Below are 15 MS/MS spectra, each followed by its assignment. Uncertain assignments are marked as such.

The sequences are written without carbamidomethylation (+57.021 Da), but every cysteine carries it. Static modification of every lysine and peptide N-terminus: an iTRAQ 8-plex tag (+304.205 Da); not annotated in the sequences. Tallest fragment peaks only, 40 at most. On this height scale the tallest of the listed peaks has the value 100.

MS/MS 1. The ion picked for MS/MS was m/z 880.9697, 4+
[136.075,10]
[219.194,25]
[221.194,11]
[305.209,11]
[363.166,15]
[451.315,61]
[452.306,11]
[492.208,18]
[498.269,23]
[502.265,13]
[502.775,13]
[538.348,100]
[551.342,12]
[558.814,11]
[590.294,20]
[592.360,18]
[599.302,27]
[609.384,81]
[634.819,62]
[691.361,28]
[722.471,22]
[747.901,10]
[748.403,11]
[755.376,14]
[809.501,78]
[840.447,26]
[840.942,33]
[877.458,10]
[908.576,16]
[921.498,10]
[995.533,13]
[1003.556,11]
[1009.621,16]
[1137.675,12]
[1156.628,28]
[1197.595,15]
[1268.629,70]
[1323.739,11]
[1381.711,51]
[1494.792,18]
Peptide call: FVEDSLSDAIIQGFLQEGEGATVSLASK selected as M+1 (likely); alternatively FVEDSLSDAIIQGFLQ[Deamidated]EGEGATVSLASK (unlikely)
A deamidated peptide is hard to tell from a heavier isotope of the unmodified one.
Organism: Phaeodactylum tricornutum
Ion assignments for the leading candidate: 538.348: y2; 609.384: y3; 809.501: y5; 1268.629: b9; 451.315: y1; 1381.711: b10; 722.471: y4; 592.360: y3-NH3; 1494.792: b11; 908.576: y6; 1009.621: y7; 1197.595: b8; 995.533: b6; 1137.675: y9; 551.342: b2; 1323.739: y11; 305.209: whole tag

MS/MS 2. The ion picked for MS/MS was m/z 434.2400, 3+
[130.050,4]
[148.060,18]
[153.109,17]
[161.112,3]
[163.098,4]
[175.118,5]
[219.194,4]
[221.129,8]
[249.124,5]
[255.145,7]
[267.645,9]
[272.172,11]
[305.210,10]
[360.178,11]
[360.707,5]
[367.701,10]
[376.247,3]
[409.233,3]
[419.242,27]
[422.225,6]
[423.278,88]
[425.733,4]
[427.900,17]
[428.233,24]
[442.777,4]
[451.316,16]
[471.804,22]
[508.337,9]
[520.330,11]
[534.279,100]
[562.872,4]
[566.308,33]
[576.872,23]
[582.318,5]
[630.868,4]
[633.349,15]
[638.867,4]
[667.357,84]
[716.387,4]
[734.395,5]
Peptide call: NDVTFFPR selected as M+1 (confident)
Monoisotopic mass: 1298.6926 Da; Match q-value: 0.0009; Organism: Phaeodactylum tricornutum
Ion assignments: 534.279: b2; 667.357: y5; 566.308: y4; 419.242: y3; 428.233: prec-NH3+++; 427.900: prec-H2O+++; 633.349: b3; 272.172: y2; 305.210: whole tag; 221.129: internal TF-CO; 255.145: y2-NH3; 249.124: internal TF; 734.395: b4; 175.118: y1; 716.387: b4-H2O

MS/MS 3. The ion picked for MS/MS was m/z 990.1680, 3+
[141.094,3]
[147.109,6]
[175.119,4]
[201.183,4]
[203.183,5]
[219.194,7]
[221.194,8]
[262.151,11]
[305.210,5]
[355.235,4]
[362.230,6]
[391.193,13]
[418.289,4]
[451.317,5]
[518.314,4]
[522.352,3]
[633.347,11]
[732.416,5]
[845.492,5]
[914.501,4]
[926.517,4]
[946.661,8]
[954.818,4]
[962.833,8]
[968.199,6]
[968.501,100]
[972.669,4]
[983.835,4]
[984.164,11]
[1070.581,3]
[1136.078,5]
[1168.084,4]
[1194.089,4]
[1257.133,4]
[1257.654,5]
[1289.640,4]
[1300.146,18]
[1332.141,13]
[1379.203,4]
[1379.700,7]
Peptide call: GGVDVILNGNSNRLNPSM[Oxidation]VGFDESR selected as M+1 (likely)
Ion assignments: 968.501: prec-CH4SO+++; 391.193: y3; 984.164: prec-NH3+++; 262.151: y2; 633.347: b4; 362.230: b1; 305.210: whole tag; 732.416: b5; 845.492: b6; 1136.078: y21-CH4SO++; 1168.084: y21++; 914.501: b15++; 175.119: y1; 983.835: prec-H2O+++; 518.314: b3

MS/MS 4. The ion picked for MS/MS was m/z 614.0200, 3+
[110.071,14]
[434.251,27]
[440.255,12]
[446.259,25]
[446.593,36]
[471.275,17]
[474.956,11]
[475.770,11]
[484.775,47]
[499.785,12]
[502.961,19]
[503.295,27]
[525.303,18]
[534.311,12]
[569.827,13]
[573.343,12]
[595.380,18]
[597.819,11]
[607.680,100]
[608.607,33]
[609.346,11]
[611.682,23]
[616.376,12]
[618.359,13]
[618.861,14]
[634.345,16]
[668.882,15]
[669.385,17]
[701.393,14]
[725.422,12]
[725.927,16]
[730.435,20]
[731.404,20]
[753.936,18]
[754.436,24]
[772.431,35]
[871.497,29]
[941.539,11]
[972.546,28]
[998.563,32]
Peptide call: VAPSAHTVAEIVNAR selected as M+1 (likely)
Ion assignments: 607.680: prec-H2O+++; 484.775: b7++; 772.431: y7; 871.497: y8; 972.546: y9; 434.251: b6++; 730.435: b5; 525.303: b8-H2O++; 634.345: b10++; 701.393: y6; 110.071: imm(H); 569.827: b9++; 534.311: b8++; 475.770: b7-H2O++

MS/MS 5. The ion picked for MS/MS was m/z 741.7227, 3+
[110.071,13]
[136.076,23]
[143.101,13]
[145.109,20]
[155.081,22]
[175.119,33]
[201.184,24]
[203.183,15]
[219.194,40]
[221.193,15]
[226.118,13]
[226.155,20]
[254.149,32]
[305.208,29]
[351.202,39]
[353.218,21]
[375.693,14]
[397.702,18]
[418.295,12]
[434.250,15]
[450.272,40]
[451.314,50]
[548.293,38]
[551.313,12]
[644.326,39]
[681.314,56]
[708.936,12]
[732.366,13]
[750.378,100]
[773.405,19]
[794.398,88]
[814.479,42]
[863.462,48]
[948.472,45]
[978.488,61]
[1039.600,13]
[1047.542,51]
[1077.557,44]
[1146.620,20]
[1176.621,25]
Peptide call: NM[Oxidation]N[Deamidated]LPGVVVDLPTFTER (possible); alternatively N[Deamidated]M[Oxidation]NLPGVVVDLPTFTER (possible)
The peaks do not settle the modification site.
Organism: Phaeodactylum tricornutum
Ion assignments for the leading candidate: 750.378: y6; 794.398: b4; 978.488: y8; 681.314: b3; 1047.542: b7; 863.462: y7; 948.472: b6; 1077.557: y9; 175.119: y1; 254.149: internal PGV; 1176.621: y10; 155.081: internal PG; 353.218: internal PGVV; 1146.620: b8; 375.693: y6++; 732.366: y6-H2O

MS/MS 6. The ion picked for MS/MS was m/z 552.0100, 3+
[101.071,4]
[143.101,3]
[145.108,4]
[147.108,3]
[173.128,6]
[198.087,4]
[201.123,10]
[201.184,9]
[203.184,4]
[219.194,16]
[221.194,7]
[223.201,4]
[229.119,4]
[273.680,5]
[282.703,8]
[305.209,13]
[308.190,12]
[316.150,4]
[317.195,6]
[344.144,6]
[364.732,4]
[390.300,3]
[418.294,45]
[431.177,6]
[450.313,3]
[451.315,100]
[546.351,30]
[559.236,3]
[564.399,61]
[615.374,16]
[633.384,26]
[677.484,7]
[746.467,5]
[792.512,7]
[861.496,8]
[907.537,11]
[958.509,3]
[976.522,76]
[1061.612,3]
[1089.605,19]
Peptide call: IQSLDDLLK selected as M+1 (confident)
Monoisotopic mass: 1651.9970 Da; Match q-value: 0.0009; Organism: Phaeodactylum tricornutum
Ion assignments: 451.315: y1; 976.522: b6; 564.399: y2; 418.294: b1; 546.351: b2; 633.384: b3; 1089.605: b7; 615.374: b3-H2O; 305.209: whole tag; 907.537: y5; 201.123: internal SL; 282.703: y2++; 861.496: b5; 677.484: y3; 792.512: y4; 344.144: internal LDD; 431.177: internal SLDD; 173.128: internal SL-CO; 746.467: b4; 101.071: imm(Q); 229.119: internal LD; 316.150: internal SLD; 390.300: a1; 1061.612: a7; 958.509: b6-H2O

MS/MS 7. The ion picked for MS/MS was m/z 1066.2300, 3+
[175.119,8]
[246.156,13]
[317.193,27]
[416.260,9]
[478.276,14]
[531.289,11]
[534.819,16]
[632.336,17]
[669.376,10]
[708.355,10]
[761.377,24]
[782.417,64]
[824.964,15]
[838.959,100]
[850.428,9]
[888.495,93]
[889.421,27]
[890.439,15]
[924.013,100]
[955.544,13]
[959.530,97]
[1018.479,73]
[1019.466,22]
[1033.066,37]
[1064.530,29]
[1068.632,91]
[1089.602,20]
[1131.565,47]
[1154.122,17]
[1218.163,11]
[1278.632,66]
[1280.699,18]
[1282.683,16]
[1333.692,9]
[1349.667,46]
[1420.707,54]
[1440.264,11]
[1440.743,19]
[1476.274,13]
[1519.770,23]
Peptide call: LHGETLLPDGPELVAAFLEQETDVAAR selected as M+1 (confident)
Monoisotopic mass: 3194.6766 Da; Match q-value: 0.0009; Organism: Phaeodactylum tricornutum
Ion assignments: 838.959: b13++; 924.013: b15++; 959.530: b16++; 888.495: b14++; 1068.632: b7; 1018.479: y9; 1278.632: y11; 782.417: b12++; 1420.707: y13; 1131.565: y10; 1349.667: y12; 1033.066: b17++; 1064.530: y20++; 317.193: y3; 761.377: y7; 1519.770: y14; 1089.602: b18++; 1280.699: b9; 632.336: y6; 1154.122: b19++; 534.819: b7++; 1282.683: b21++; 478.276: b6++; 955.544: b6; 246.156: y2; 1218.163: b20++; 531.289: y5; 1440.264: b24++; 669.376: b10++; 416.260: y4; 175.119: y1

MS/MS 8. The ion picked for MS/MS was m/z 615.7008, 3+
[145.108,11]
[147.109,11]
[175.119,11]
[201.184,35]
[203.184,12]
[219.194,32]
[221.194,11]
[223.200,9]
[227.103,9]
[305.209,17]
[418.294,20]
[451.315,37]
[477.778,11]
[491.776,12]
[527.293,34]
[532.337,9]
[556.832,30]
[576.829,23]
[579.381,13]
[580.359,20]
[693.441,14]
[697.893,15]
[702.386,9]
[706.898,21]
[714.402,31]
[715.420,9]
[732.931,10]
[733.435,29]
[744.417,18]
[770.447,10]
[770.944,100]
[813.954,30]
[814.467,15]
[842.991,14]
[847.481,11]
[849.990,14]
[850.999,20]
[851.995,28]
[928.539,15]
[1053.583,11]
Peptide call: unassigned

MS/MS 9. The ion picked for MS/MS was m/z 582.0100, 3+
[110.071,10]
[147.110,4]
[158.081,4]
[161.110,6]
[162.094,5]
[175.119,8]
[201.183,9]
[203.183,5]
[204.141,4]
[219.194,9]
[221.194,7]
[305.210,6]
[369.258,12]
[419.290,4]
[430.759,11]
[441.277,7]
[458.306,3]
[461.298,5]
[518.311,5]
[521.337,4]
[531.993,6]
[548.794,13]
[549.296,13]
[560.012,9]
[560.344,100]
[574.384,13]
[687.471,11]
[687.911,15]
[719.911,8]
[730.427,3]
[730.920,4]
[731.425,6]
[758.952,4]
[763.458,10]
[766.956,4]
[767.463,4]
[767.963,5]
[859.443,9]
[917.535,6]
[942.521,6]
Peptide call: KQM[Oxidation]CLLLGR selected as M+1 (possible)
Ion assignments: 560.344: prec-CH4SO+++; 369.258: b1++; 175.119: y1; 441.277: y4-NH3; 942.521: y8-CH4SO; 731.425: y6; 305.210: whole tag; 458.306: y4

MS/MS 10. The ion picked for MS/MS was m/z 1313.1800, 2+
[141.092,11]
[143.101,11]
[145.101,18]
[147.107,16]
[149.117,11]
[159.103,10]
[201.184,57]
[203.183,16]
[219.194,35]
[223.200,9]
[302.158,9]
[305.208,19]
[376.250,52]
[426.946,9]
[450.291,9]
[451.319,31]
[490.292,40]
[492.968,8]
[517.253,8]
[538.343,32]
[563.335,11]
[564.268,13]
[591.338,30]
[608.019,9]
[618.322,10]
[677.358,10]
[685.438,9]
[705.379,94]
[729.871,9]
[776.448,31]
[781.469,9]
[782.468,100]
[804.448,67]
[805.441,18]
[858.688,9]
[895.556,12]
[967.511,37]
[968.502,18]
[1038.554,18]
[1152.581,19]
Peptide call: ANTNVYANM[Oxidation]NSGATLPFSK selected as M+1 (probable); alternatively ANTNVYANM[Oxidation]N[Deamidated]SGATLPFSK (unlikely)
A deamidated peptide is hard to tell from a heavier isotope of the unmodified one.
Monoisotopic mass: 2623.3526 Da; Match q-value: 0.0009; Organism: Phaeodactylum tricornutum
Ion assignments for the leading candidate: 782.468: y4; 705.379: b4; 804.448: b5; 376.250: b1; 490.292: b2; 967.511: b6; 538.343: y2; 451.319: y1; 776.448: a5; 591.338: b3; 1152.581: b8; 1038.554: b7; 895.556: y5; 563.335: a3

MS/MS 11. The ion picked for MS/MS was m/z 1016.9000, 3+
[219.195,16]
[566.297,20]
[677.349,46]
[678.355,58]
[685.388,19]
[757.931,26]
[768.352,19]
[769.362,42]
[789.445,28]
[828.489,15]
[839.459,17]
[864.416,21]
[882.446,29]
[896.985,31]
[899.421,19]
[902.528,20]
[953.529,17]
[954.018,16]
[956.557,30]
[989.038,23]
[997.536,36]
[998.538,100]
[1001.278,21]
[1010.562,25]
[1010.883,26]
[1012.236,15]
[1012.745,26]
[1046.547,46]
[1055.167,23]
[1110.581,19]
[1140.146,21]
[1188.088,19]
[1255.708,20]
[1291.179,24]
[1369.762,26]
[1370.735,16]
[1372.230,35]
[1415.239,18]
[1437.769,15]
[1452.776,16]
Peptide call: YGEDSKLIYDLADQGGELLALR selected as M+1 (likely)
Ion assignments: 677.349: y13-NH3++; 1046.547: b13++; 769.362: b4; 1372.230: b20-NH3++; 896.985: b10++; 956.557: y9; 757.931: b8++; 1010.883: prec-NH3+++; 1010.562: prec-H2O+++; 989.038: b12++; 1140.146: y18++; 1255.708: y12; 1110.581: b14++; 953.529: b11++; 839.459: b9++; 1370.735: y13; 828.489: y8

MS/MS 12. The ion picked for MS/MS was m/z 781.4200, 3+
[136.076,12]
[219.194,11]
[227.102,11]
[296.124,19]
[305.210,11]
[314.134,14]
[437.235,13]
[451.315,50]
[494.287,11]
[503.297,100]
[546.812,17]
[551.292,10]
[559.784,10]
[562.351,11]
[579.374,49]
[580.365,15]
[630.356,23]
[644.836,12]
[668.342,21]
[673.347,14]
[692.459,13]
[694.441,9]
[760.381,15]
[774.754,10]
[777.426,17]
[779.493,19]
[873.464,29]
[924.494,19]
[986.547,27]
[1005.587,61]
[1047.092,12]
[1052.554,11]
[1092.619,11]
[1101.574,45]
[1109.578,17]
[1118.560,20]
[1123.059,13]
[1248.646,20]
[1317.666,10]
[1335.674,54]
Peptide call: VGDQVEADLGGAFFPATVSR selected as M+2 (probable)
Monoisotopic mass: 2339.2064 Da; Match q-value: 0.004; Organism: Phaeodactylum tricornutum
Ion assignments: 630.356: y6; 1118.560: b8; 924.494: y8; 1109.578: y11; 777.426: y7; 760.381: y15-H2O++; 305.210: whole tag; 1052.554: y10

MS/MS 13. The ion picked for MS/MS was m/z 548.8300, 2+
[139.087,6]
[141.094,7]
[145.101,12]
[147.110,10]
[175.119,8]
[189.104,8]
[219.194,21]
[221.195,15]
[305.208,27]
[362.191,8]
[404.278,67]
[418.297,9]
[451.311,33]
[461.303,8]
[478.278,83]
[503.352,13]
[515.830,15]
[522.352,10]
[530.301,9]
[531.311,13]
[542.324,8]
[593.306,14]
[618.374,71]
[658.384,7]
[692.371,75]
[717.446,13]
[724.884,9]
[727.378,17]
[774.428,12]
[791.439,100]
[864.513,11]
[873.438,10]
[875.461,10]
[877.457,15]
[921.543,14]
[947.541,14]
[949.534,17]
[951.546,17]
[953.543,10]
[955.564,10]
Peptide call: VVDVFGR selected as M+1 (confident)
Monoisotopic mass: 1094.6391 Da; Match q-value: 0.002; Organism: Phaeodactylum tricornutum
Ion assignments: 478.278: y4; 692.371: y6; 618.374: b3; 404.278: b1; 593.306: y5; 921.543: b6; 503.352: b2; 717.446: b4; 864.513: b5; 175.119: y1

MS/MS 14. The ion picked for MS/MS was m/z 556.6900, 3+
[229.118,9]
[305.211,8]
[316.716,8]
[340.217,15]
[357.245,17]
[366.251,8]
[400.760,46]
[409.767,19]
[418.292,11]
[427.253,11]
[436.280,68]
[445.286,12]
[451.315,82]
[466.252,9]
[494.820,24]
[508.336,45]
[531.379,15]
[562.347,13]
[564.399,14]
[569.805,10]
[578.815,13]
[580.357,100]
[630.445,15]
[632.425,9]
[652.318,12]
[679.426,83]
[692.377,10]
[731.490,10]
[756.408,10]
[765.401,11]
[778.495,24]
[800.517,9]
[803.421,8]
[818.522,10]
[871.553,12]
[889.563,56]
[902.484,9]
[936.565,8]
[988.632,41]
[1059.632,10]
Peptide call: LITVSAVVEK selected as M+1 (confident)
Monoisotopic mass: 1666.0490 Da; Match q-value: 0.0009; Organism: Phaeodactylum tricornutum
Ion assignments: 580.357: y2; 679.426: y3; 451.315: y1; 889.563: b6; 988.632: b7; 778.495: y4; 340.217: y3++; 531.379: b2; 562.347: y2-H2O; 871.553: b6-H2O; 418.292: b1; 731.490: b4; 818.522: b5; 800.517: b5-H2O; 229.118: internal VE; 632.425: b3; 305.211: whole tag; 936.565: y6

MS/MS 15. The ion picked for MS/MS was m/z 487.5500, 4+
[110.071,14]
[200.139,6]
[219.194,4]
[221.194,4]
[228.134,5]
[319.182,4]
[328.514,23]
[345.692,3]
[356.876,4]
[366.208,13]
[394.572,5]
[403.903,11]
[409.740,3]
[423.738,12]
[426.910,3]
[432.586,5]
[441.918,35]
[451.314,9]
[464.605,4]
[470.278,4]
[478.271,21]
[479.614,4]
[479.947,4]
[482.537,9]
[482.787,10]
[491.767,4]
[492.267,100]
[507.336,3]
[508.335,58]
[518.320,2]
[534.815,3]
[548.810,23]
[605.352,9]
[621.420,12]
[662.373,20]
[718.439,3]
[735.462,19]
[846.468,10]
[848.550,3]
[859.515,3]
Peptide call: RNDGVHILNIGK selected as M+3 (confident)
Monoisotopic mass: 1943.1526 Da; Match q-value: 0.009; Organism: Phaeodactylum tricornutum
Ion assignments: 492.267: b6++; 508.335: y2; 441.918: b9+++; 548.810: b7++; 328.514: b6+++; 478.271: internal HILN; 662.373: b9++; 735.462: y4; 110.071: imm(H); 366.208: b7+++; 423.738: b5++; 621.420: y3; 403.903: b8+++; 846.468: b5; 482.787: prec-NH3++++ isotope; 482.537: prec-NH3++++; 605.352: b8++; 451.314: y1; 200.139: internal LN-CO; 228.134: internal LN; 479.947: b10+++ isotope; 479.614: b10+++; 848.550: y5; 718.439: y4-NH3; 345.692: b3++

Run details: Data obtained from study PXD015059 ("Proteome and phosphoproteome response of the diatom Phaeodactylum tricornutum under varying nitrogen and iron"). Species sampled: Phaeodactylum tricornutum. Digestion protease: trypsin. Instrument for these spectra: LTQ Orbitrap Velos.